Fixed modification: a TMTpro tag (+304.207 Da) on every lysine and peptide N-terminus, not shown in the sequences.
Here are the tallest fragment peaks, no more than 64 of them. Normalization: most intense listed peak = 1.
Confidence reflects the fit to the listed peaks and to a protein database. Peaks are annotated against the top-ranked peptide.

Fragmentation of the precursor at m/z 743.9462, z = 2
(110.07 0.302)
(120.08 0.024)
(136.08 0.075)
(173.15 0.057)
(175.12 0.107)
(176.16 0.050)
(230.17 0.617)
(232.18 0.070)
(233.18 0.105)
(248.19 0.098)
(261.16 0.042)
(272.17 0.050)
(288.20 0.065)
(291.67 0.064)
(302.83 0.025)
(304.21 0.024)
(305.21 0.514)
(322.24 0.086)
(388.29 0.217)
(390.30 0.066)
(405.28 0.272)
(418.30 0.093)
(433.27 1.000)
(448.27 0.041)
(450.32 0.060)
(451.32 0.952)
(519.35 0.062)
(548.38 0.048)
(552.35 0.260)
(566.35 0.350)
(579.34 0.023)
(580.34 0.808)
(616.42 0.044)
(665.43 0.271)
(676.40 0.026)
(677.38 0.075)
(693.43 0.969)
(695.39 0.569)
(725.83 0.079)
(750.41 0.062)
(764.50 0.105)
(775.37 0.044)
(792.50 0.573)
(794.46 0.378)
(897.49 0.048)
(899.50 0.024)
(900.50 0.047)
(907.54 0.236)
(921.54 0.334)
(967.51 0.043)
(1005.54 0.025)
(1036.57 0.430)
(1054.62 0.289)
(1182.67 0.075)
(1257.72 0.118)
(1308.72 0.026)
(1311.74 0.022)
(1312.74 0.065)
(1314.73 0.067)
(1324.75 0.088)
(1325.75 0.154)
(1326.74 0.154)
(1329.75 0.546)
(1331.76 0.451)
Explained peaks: 120.08 is imm(F), 261.16 is int FL, 305.21 is intact tag, 405.28 is a1, 433.27 is b1, 451.32 is y1, 552.35 is a2, 566.35 is y2, 580.34 is b2, 665.43 is a3, 676.40 is b3-NH3, 677.38 is y3-H2O, 693.43 is b3, 695.39 is y3, 764.50 is a4, 792.50 is b4, 794.46 is y4, 907.54 is y5, 921.54 is b5, 1036.57 is b6, 1054.62 is y6
Peptide call: QFLVEDK
How sure: 0.99
Modifications: only the fixed ones | Precursor mass error: +6.1 ppm | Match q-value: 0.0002 | Source protein: SEC24 homolog D, COPII coat complex component (Sec24d, Q6NXL1) | Location: 1002-1008 | Organism: Mus musculus | Measured neutral mass: 1485.878 Da | Order not fixed by the main ion series: none

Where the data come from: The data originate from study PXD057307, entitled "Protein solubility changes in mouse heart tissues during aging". Biological source: Mus musculus. Recorded for this sample: material: heart tissue; fraction: 40. Protein cleavage by trypsin. MS instrument: Q Exactive HF | fragmentation: HCD.